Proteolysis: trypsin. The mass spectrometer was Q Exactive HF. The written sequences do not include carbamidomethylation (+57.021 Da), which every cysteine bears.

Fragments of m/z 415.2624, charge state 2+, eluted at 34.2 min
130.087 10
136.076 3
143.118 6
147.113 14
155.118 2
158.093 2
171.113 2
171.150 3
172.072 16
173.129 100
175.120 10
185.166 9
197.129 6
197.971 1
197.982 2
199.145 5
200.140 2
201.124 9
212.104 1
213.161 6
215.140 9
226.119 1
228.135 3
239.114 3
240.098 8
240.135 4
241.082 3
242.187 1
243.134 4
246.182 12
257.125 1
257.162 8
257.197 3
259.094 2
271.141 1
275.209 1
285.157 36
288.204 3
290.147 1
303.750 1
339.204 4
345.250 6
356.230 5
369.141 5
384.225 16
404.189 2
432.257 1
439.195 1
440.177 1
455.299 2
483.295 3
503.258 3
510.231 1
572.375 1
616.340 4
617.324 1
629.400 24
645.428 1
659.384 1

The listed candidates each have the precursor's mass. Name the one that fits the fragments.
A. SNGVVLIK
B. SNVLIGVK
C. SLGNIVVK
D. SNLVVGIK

C, peptide SLGNIVVK. Matched ions (b and y): 1 for A, 2 for B, 6 for C and 1 for D.

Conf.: 90%
Other contenders: ISIGNVVK	5%
Assigned peaks under the best match: y1-NH3 = 130.087, LG-CO internal = 143.118, y1 = 147.113, LG internal = 171.113, VV-CO internal = 171.150, GN internal = 172.072, a2 = 173.129, IV-CO internal = 185.166, VV internal = 199.145, NI-CO internal = 200.140, b2 = 201.124, IV internal = 213.161, NI internal = 228.135, b3-H2O = 240.135, y2 = 246.182, LGN internal = 285.157, y3 = 345.250, GNIV internal = 384.225, y5 = 572.375, y6 = 629.400